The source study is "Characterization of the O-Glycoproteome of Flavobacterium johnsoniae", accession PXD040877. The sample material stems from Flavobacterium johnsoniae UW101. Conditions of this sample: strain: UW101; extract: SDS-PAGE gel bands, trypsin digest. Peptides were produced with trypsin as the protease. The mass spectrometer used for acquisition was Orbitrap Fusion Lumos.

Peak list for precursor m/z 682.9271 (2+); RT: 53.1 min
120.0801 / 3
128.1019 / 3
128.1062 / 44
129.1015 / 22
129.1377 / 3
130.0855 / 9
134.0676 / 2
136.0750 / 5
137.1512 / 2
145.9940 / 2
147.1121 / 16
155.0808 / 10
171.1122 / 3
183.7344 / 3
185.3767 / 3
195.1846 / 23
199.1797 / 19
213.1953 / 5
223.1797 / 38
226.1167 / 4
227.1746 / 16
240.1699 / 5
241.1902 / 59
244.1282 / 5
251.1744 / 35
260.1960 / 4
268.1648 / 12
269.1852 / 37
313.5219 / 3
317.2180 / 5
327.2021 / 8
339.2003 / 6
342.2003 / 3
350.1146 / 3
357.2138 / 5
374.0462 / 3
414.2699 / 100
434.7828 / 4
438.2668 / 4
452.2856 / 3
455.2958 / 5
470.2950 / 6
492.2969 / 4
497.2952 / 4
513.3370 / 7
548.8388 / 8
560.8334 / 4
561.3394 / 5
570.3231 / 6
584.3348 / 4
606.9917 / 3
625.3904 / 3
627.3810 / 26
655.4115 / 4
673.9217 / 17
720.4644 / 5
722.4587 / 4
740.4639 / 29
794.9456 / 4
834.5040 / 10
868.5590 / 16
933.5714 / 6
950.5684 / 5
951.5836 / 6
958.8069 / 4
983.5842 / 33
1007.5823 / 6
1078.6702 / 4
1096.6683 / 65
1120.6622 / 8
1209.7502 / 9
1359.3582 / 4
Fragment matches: y_1 at 147.1121; y_2 at 260.1960; y_3 at 317.2180; y_4 at 414.2699; y_5 at 513.3370; y_6 at 627.3810; y_7 at 740.4639; y_8 at 868.5590; y_8^2 at 434.7828; y_9 at 983.5842; y_9^2 at 492.2969; y_10 at 1096.6683; y_10^2 at 548.8388; y_11 at 1209.7502; b_2 at 269.1852; b_4 at 497.2952; b_5 at 625.3904; b_8 at 951.5836; y_1-H2O at 129.1015; y_1-NH3 at 130.0855; b_2-H2O at 251.1744; b_6-H2O at 720.4644; b_7-H2O at 834.5040; b_8-H2O at 933.5714; a_1 at 128.1062; a_2 at 241.1902; prec-H2O^2 at 673.9217; int PG at 155.0808; int GI at 171.1122; int LL-CO at 199.1797; int LL at 227.1746; int DK at 244.1282; int PGI at 268.1648; int INV at 327.2021; int LLD at 342.2003; int LDK at 357.2138; int KINV at 455.2958; int LLDK at 470.2950
First choice: [Acetyl]-ILLDKINVPGIK
P(correct): 85%
Close rivals: none found
Formula: C64H113N15O17
Matched intensity: 78%
Bonds covered: 11 of 11
Protein match: NADH-quinone oxidoreductase subunit F (nuoF, A5FKK2)
Protein positions: 5-16
Observed mass: 1363.840 Da